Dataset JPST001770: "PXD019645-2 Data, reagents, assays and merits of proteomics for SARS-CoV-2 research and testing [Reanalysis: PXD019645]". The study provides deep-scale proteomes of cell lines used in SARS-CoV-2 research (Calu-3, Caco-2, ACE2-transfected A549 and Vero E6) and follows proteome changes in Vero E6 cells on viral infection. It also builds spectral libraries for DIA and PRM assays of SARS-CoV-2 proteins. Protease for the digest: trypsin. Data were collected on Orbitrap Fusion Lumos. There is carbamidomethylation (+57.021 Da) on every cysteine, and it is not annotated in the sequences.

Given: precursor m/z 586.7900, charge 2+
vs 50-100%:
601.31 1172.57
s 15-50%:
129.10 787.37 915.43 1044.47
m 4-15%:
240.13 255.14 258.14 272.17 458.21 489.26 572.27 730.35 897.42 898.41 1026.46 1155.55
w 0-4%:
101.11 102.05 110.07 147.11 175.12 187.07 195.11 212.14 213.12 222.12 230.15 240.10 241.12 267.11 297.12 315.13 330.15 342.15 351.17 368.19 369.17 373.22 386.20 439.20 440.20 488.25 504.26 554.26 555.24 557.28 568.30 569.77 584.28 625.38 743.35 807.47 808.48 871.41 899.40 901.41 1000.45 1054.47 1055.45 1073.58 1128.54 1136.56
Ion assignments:
1172.57  parent+
601.31  y5+
915.43  y8+
1044.47  y9+
787.37  y7+
240.13  b2-H2O+
897.42  y8-H2O+
898.41  y8-NH3+
1026.46  y9-H2O+
255.14  y2-NH3+
272.17  y2+
572.27  b5+
258.14  b2+
730.35  y6+
584.28  y5-NH3+
373.22  y3+
315.13  int. EQG
175.12  y1+
368.19  b3-H2O+
101.11  a1+
369.17  b3-NH3+
241.12  b2-NH3+
555.24  b5-NH3+
297.12  int. EQG-H2O
386.20  b3+
554.26  b5-H2O+
901.41  b8+
330.15  int. PMT
504.26  y4+
102.05  imm. E
230.15  a2+
187.07  int. GE
Proposed sequence: KEQGEPMTPR
ID confidence: 0.99
Modified residues: none
Theoretical neutral mass: 1171.5656 Da
Precursor mass error: -0.1 ppm
Explained intensity: 77%
Backbone bonds with an ion: 9 of 9